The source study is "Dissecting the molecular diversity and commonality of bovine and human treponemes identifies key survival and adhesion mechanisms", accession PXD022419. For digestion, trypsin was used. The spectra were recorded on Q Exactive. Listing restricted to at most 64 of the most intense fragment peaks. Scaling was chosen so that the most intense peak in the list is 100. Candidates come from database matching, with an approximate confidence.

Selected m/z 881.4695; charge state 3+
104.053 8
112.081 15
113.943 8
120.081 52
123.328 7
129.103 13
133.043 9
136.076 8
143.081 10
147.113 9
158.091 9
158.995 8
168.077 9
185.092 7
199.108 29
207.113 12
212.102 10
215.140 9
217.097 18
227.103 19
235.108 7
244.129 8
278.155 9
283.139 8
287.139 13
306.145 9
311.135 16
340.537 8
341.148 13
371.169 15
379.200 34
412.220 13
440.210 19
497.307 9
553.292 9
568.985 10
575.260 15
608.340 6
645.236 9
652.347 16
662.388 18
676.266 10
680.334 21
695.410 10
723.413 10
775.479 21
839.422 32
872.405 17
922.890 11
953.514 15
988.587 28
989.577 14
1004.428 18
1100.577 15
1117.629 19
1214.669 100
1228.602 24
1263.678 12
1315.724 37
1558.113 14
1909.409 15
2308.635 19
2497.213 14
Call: FSAAASPGNSGGPLITPEGGVLGIITMK
Confidence in the match: 0.90
Mods: none; Chemical formula: C117H192N30O37S; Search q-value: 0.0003; Protein match: Serine protease (TPE_0763, S6A859); Location: 189-216; Precursor neutral mass: 2641.387 Da
Fragment matches: [(147.113, "y1 +K"), (278.155, "y2 +M"), (379.200, "y3 +T"), (662.388, "y6 +GII"), (775.479, "y7 +L"), (988.587, "y10 +GGV"), (1117.629, "y11 +E"), (1214.669, "y12 +P"), (1315.724, "y13 +T"), (235.108, "b2 +FS"), (306.145, "b3 +A"), (1004.428, "b12"), (129.103, "y1-H2O"), (217.097, "b2-H2O"), (872.405, "b10-H2O"), (207.113, "a2"), (143.081, "internal AA"), (185.092, "internal SP"), (199.108, "internal TP"), (212.102, "internal GGP"), (215.140, "internal IT"), (227.103, "internal PE"), (341.148, "internal PEGG"), (104.053, "Imm-M"), (120.081, "Imm-F")]